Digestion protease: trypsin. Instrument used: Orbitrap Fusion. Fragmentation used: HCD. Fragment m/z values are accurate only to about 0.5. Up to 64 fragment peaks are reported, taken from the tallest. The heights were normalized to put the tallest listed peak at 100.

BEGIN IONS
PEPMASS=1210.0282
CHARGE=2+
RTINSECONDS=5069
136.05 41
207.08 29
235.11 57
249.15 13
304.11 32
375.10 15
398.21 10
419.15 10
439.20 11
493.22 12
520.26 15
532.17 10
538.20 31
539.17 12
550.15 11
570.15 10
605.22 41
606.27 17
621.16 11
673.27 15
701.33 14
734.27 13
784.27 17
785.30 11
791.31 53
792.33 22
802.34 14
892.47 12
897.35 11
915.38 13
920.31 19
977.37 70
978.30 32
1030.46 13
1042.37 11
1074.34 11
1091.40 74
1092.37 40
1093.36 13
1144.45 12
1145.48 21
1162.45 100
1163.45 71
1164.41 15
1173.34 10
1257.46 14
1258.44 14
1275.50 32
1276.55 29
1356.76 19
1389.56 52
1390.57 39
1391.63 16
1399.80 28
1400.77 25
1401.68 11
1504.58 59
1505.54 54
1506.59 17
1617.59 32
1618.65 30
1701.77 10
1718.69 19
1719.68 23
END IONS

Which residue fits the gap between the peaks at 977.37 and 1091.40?
The gap comes to 114.03. The residue that fits is asparagine (N), residue mass 114.04.

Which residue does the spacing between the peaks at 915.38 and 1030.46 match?
Observed 115.08, residue mass 115.03, matched to aspartate (D).

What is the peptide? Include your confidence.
{"YAMGDYTLDNLANGEWREATE": "secure, 99%"}

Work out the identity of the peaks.
a2 (207.08); b2 (235.11); y2 (249.15); b5-H2O (520.26); b5 (538.20); b5 isotope (539.17); y5 (605.22); y5 isotope (606.27); a6 (673.27); b6 (701.33); b7-H2O (784.27); b7-H2O isotope (785.30); y6 (791.31); y6 isotope (792.33); b7 (802.34); b8-H2O (897.35); b8 (915.38); y7 (920.31); y8 (977.37); y8 isotope (978.30); b9 (1030.46); y9-NH3 (1074.34); y9 (1091.40); y9 isotope (1092.37); b10 or y10-H2O (1144.45); y10-NH3 (1145.48); y10 (1162.45); y10 isotope (1163.45); b11 (1257.46); b11 isotope (1258.44); y11 (1275.50); y11 isotope (1276.55); y12 (1389.56); y12 isotope (1390.57); y13 (1504.58); y13 isotope (1505.54); y14 (1617.59); y14 isotope (1618.65); y15-NH3 (1701.77); y15 (1718.69); y15 isotope (1719.68)